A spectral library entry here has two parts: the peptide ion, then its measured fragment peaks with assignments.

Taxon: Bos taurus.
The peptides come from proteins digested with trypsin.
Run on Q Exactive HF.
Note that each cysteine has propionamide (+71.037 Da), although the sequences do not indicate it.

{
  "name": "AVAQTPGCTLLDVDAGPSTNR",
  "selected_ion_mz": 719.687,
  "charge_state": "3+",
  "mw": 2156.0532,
  "x": [171.112, 175.118, 187.107, 198.635, 200.102, 212.975, 215.102, 216.097, 227.101, 230.114, 235.144, 242.148, 271.139, 282.742, 287.650, 303.558, 313.185, 370.207, 439.224, 456.206, 459.260, 471.254, 555.277, 557.268, 574.293, 575.280, 631.312, 687.382, 688.370, 689.360, 702.352, 710.354, 729.368, 771.364, 799.386, 817.375, 872.423, 882.417, 901.419, 902.462, 903.454, 916.452, 956.505, 985.468, 1002.529, 1031.467, 1112.640, 1129.601, 1144.535, 1793.280],
  "i": [24, 26, 15, 10, 26, 26, 16, 19, 29, 15, 12, 24, 27, 11, 23, 9, 15, 14, 22, 20, 16, 29, 16, 13, 76, 29, 92, 13, 19, 16, 64, 13, 17, 39, 14, 100, 15, 14, 16, 43, 54, 24, 13, 18, 26, 61, 13, 13, 17, 10],
  "ann": ["b2", "y1", "internal DV-CO", "", "internal AQ", "", "internal DV", "internal TN", "", "internal QT", "", "b3", "", "", "y5++", "", "", "b4", "", "", "", "b5", "", "y5-NH3", "y5", "", "y6", "", "", "", "y7", "", "", "", "b8", "y8", "", "b9-H2O", "", "", "", "y9", "", "y19-NH3++", "", "y10", "", "", "", ""]
}
Probability: 90%

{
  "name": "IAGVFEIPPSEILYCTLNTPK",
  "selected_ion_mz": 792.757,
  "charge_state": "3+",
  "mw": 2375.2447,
  "x": [163.581, 175.120, 183.149, 185.128, 186.123, 201.123, 214.119, 215.139, 226.156, 228.133, 231.096, 242.150, 244.165, 258.109, 303.575, 324.229, 341.221, 345.213, 369.178, 372.149, 411.187, 459.255, 504.247, 524.268, 617.332, 637.353, 661.922, 673.391, 693.361, 730.409, 767.372, 806.448, 815.413, 823.918, 824.910, 847.426, 918.523, 1010.497, 1123.572, 1140.589, 1253.682],
  "i": [16, 36, 20, 30, 43, 27, 25, 22, 17, 33, 24, 52, 64, 20, 37, 17, 32, 37, 21, 16, 32, 29, 22, 48, 43, 30, 22, 27, 20, 64, 29, 34, 33, 91, 18, 63, 23, 100, 37, 62, 28],
  "ann": ["", "", "", "b2", "", "", "", "internal TL", "y2-H2O", "internal LN", "", "b3", "y2", "", "", "", "b4", "y3", "", "", "internal PPSE", "y4", "", "internal PPSEI", "b6", "internal PPSEIL", "", "y6", "", "b7", "", "", "y14-NH3++", "y14++", "", "y7", "", "y8", "y9", "b11", "b12"]
}
Probability: 99%

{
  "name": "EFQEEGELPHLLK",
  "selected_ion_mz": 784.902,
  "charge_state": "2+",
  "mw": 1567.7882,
  "x": [110.071, 120.082, 129.102, 130.087, 136.076, 147.113, 151.401, 154.258, 173.129, 175.119, 231.113, 241.082, 249.124, 258.108, 259.107, 260.198, 276.137, 298.105, 303.563, 374.248, 387.165, 405.179, 461.279, 575.806, 601.332, 607.391, 637.841, 638.334, 720.477, 736.317, 776.383, 830.391, 906.541, 940.572, 952.497, 1035.581, 1164.624],
  "i": [21, 26, 29, 19, 44, 30, 13, 16, 34, 16, 28, 31, 43, 29, 41, 34, 22, 13, 33, 16, 55, 20, 15, 17, 19, 100, 24, 26, 23, 14, 17, 18, 48, 21, 18, 57, 35],
  "ann": ["imm(H)", "imm(F)", "y1-H2O", "y1-NH3", "", "y1", "", "", "", "", "", "", "a2", "internal QE", "b2-H2O", "y2", "", "", "", "", "b3-H2O", "b3", "", "", "", "y5", "y11-H2O++", "y11-NH3++", "y6", "", "precursor-NH3++", "", "y8", "", "", "y9", "y10"]
}
Probability: 99%